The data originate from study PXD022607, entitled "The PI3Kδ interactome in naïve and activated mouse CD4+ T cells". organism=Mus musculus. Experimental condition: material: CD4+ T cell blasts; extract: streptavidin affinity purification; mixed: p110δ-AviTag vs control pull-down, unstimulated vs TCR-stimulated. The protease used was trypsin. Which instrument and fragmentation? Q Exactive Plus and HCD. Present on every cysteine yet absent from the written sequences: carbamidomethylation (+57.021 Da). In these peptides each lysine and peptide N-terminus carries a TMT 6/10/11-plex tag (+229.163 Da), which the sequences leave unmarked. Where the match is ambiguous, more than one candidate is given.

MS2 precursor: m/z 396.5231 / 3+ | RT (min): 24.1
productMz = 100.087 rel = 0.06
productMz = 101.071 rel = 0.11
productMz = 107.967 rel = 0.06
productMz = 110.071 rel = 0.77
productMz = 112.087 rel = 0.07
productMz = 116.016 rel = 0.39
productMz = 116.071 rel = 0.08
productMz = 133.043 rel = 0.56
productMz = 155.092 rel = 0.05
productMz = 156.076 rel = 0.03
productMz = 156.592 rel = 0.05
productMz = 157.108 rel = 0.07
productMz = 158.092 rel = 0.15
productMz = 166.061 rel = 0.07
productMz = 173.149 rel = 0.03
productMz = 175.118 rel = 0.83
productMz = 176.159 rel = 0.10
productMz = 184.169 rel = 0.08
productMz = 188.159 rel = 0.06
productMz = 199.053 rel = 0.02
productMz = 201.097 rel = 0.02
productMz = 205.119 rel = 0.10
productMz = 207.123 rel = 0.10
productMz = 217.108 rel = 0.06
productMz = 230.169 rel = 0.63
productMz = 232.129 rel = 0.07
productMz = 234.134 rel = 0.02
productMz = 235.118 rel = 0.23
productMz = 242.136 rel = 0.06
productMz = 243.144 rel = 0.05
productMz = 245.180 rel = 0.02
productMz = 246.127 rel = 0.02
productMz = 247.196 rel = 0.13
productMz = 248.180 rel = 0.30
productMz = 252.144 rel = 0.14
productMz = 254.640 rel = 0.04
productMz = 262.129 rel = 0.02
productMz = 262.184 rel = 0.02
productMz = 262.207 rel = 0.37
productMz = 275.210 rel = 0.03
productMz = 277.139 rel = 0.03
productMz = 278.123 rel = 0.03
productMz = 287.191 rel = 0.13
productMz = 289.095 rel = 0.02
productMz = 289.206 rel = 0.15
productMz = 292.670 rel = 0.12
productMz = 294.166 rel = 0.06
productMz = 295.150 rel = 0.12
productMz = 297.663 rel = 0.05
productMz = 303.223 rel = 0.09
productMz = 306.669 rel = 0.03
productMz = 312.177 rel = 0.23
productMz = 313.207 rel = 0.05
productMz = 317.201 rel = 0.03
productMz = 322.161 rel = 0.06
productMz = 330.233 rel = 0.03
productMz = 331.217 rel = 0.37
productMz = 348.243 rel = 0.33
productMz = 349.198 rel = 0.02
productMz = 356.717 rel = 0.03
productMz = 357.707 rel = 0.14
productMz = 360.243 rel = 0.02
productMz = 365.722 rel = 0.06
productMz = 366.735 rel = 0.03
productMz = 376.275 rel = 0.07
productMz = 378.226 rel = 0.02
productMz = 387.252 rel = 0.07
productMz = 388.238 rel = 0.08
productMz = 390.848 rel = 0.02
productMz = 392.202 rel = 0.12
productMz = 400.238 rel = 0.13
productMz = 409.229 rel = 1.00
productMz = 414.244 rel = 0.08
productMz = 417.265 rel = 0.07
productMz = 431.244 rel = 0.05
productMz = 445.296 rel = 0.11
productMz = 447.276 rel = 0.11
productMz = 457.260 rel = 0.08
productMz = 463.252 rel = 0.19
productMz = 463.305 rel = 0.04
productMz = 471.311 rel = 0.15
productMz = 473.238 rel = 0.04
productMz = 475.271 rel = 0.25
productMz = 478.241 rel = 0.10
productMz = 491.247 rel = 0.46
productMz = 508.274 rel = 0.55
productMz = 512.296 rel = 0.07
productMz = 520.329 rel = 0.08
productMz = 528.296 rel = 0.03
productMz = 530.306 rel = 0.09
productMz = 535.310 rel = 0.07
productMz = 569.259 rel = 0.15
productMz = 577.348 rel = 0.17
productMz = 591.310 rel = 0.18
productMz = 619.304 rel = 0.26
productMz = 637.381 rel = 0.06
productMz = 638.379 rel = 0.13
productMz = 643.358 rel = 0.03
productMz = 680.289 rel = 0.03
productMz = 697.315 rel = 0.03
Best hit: TCQCPHR
Estimated confidence: 99%
Runners-up: none in contention
PTMs: only the fixed ones | Chemical formula: C44[13C]4H79N16[15N]O14S2 | Calculated monoisotopic mass: 1186.5538 Da | Precursor mass error: -5.4 ppm | Matched intensity: 49% | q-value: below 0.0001 | Neutral mass: 1186.547 Da | Order not shown by the fragments: none
Identified fragments:
m/z 101.071: Imm-Q
m/z 110.071: Imm-H
m/z 112.087: Imm-R-NH3
m/z 133.043: Imm-C(cam)
m/z 156.592: y2++
m/z 157.108: y1-H2O
m/z 158.092: y1-NH3
m/z 175.118: y1
m/z 205.119: y3++
m/z 230.169: cleaved tag
m/z 294.166: y2-H2O
m/z 295.150: y2-NH3
m/z 303.223: a1
m/z 312.177: y2
m/z 331.217: b1
m/z 390.848: parent-NH3+++
m/z 392.202: y3-NH3
m/z 409.229: y3
m/z 463.252: a2
m/z 473.238: b2-H2O
m/z 491.247: b2
m/z 569.259: y4
m/z 591.310: a3
m/z 619.304: b3
m/z 680.289: y5-NH3
m/z 697.315: y5